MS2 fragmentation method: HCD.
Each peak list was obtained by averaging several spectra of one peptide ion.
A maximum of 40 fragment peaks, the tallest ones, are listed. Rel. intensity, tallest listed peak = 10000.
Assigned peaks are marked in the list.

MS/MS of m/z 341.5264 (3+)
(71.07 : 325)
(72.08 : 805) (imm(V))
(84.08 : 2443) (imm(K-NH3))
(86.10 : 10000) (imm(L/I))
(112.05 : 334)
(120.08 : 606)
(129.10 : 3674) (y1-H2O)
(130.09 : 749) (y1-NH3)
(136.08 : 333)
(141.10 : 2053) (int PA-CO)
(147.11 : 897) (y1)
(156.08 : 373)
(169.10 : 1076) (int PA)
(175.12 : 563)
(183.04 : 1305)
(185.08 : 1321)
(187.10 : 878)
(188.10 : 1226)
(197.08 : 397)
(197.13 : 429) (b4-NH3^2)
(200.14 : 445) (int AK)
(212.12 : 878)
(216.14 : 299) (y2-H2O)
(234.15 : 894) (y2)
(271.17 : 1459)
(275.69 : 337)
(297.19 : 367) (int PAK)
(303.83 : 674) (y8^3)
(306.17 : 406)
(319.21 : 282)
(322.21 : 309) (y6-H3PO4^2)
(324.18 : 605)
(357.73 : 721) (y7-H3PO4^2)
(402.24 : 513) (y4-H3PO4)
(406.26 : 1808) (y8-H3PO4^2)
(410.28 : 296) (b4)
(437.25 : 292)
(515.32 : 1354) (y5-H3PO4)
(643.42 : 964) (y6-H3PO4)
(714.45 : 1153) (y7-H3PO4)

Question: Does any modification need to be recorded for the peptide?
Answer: Yes, this peptide has phosphorylation on S6.

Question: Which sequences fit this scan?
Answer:
1. LPAKLS(ph)VSK - probable, 95%